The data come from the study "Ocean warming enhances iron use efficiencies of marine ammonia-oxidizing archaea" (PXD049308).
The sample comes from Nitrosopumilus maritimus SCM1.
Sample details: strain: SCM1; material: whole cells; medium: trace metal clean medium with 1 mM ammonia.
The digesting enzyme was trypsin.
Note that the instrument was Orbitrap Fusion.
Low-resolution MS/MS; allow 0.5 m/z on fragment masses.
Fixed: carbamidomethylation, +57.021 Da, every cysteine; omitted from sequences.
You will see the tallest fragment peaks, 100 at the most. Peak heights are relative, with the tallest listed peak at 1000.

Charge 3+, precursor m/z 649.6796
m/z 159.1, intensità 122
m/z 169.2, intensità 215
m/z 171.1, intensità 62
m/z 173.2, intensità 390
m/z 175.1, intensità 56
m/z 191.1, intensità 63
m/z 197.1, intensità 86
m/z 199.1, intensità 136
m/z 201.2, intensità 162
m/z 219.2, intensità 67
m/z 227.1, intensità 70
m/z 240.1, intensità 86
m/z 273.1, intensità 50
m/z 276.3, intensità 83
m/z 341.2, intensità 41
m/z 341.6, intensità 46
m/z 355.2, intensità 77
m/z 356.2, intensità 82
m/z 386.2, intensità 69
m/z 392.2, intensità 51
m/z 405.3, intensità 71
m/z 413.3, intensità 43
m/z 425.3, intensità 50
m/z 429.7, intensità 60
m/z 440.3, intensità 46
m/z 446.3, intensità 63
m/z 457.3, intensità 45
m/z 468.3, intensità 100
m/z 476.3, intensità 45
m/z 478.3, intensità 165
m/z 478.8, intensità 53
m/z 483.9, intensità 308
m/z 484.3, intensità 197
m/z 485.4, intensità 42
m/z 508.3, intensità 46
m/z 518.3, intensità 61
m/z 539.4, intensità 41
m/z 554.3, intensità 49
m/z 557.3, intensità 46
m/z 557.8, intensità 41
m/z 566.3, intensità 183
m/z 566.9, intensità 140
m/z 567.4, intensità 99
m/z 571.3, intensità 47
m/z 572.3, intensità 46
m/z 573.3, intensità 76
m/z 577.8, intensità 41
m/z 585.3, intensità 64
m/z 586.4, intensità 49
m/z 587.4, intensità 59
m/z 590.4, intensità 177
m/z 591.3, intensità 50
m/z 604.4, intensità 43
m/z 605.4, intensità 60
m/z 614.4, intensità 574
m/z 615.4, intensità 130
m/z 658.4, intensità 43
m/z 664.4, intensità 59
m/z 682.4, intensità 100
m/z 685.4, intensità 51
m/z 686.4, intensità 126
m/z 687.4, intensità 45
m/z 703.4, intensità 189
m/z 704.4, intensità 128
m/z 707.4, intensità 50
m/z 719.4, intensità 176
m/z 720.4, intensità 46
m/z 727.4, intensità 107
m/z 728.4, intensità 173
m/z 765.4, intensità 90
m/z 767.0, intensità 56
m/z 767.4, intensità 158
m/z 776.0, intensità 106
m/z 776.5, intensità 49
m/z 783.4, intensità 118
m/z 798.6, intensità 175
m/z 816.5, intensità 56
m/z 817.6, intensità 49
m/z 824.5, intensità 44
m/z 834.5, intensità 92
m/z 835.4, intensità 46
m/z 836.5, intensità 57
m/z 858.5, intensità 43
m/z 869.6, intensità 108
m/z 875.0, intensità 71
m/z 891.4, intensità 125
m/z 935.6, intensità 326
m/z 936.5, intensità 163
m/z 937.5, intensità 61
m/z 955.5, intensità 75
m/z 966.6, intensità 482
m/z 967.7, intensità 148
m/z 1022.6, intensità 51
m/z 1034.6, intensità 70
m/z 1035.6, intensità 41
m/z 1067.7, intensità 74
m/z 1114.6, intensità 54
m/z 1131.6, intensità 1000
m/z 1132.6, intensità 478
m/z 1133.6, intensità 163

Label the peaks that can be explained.
* 175.1 = y1
* 276.3 = y2
* 518.3 = y4
* 605.4 = y5
* 719.4 = y6
* 834.5 = y7
* 935.6 = y8
* 468.3 = y8(2+)
* 1034.6 = y9
* 1131.6 = y10
* 566.3 = y10(2+)
* 219.2 = b2
* 476.3 = b5
* 590.4 = b6
* 703.4 = b7
* 457.3 = b9(2+)
* 836.5 = b16(2+)
* 587.4 = y5-H2O
* 727.4 = y13-H2O(2+)
* 201.2 = b2-H2O
* 573.3 = b6-NH3
* 685.4 = b7-H2O
* 686.4 = b7-NH3
* 798.6 = b8-H2O
* 591.3 = b6+i
* 687.4 = b7-NH3+i
* 720.4 = y6+i
* 835.4 = y7+i
* 936.5 = y8+i
* 1035.6 = y9+i
* 1132.6 = y10+i

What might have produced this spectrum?
FAVSANIIPVTDNSIETR
Chance of being right: 99%
Lower-ranked matches: none close

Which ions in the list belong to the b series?
b2, b5, b6, b7, b9 and b16.

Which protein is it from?
LPPG domain containing protein (Nmar_0626, A9A393), residues 132 to 149.

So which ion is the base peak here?
The ion at m/z 1131.6 is y10, corresponding to the last 10 residues (PVTDNSIETR), charge 1+.